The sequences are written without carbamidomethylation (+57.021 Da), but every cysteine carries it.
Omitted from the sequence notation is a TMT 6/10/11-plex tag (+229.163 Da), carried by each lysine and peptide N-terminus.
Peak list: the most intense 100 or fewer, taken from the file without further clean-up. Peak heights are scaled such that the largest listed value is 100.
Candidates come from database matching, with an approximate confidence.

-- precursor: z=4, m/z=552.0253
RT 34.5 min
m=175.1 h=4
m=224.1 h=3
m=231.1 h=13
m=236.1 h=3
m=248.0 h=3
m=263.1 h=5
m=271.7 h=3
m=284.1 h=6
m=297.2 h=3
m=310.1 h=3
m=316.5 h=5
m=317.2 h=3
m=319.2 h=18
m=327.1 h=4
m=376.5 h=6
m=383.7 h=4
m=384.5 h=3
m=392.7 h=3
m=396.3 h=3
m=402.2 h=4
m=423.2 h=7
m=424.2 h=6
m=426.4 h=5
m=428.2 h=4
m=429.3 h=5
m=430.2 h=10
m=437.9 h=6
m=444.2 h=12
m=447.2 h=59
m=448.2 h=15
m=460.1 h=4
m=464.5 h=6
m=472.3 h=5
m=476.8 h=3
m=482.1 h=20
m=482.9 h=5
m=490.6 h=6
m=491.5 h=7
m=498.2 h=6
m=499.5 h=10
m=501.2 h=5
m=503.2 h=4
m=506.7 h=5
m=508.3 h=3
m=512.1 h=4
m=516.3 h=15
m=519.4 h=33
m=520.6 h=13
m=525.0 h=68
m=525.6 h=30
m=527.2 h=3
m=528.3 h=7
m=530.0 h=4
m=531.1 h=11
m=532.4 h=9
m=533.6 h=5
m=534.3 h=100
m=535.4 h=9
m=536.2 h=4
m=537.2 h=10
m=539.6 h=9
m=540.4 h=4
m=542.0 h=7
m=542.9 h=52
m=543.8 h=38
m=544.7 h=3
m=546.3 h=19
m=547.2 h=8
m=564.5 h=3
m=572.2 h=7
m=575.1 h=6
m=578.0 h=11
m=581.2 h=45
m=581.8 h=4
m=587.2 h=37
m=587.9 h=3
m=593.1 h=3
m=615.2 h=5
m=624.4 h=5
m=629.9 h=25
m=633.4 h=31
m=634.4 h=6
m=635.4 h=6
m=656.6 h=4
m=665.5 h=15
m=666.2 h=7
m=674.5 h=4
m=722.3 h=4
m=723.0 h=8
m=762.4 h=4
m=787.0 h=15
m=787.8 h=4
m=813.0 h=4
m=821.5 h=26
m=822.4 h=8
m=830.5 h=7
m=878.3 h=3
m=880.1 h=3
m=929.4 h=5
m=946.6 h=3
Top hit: RRPSGSEQSDNESVQSGR
How sure: secure
Runners-up: n/a
Precursor mass error: -0.5 ppm
Share of listed intensity explained: 36%
Organism: Homo sapiens
Neutral mass: 2204.072 Da
Stretches of unproven order: R1-D10, S16-G17
Marked peaks: 175.1 [y1] | 319.2 [y3] | 430.2 [y4-17] | 444.2 [b10^3+] | 447.2 [y4] | 448.2 [y4 M+1] | 482.1 [b11^3+] | 525.0 [b12^3+] | 546.3 [y5] | 547.2 [y5 M+1] | 587.2 [b14^3+] | 629.9 [b15^3+] | 633.4 [y6] | 634.4 [y6 M+1] | 665.5 [b10^2+] | 762.4 [y7] | 787.0 [b12^2+] | 821.5 [b13-18^2+]

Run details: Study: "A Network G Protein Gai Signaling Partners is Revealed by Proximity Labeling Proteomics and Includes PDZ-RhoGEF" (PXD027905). Taxonomy: Homo sapiens. The protein sample was treated with trypsin for digestion. Spectra were acquired by CID fragmentation; the instrument was Orbitrap Fusion. Fragment tolerance: 0.5 m/z.